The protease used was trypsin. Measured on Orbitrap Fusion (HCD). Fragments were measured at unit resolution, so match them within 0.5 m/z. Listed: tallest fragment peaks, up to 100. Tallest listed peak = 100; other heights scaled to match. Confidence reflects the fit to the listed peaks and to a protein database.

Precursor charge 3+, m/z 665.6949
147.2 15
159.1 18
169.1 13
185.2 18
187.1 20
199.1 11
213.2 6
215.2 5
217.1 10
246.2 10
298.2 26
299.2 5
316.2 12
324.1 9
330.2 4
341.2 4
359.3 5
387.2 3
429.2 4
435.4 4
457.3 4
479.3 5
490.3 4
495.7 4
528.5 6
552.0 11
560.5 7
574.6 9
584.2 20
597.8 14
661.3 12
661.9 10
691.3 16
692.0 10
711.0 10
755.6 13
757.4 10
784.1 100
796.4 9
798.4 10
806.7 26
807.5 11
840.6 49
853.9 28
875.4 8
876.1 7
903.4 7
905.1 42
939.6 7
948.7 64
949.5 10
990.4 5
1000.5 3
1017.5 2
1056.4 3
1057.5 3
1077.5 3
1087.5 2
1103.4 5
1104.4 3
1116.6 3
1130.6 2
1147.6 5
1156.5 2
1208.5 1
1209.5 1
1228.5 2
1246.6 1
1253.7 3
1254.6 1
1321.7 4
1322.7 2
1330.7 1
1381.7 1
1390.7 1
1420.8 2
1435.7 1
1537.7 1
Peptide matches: {"VSELGQGAHVEREIMLVK": 0.99}
Modifications: none; Molecular formula: C86H147N25O27S; Calculated mass: 1994.0619 Da; Error: +0.5 ppm
Labelled peaks: 147.2 [y1+]; 159.1 [a2+]; 169.1 [b2-H2O+]; 187.1 [b2+]; 246.2 [y2+]; 298.2 [b3-H2O+]; 316.2 [b3+]; 341.2 [y3-H2O+]; 359.3 [y3+]; 429.2 [b4+]; 490.3 [y4+]; 584.2 [b16+++]; 691.3 [y12++]; 755.6 [y13++]; 784.1 [y14++]; 840.6 [y15++]; 875.4 [b16++]; 905.1 [y16++]; 939.6 [y17-H2O++]; 948.7 [y17++]; 1000.5 [y8-NH3+]; 1116.6 [y9+]; 1253.7 [y10+]; 1254.6 [y10+ isotope]; 1381.7 [y12+]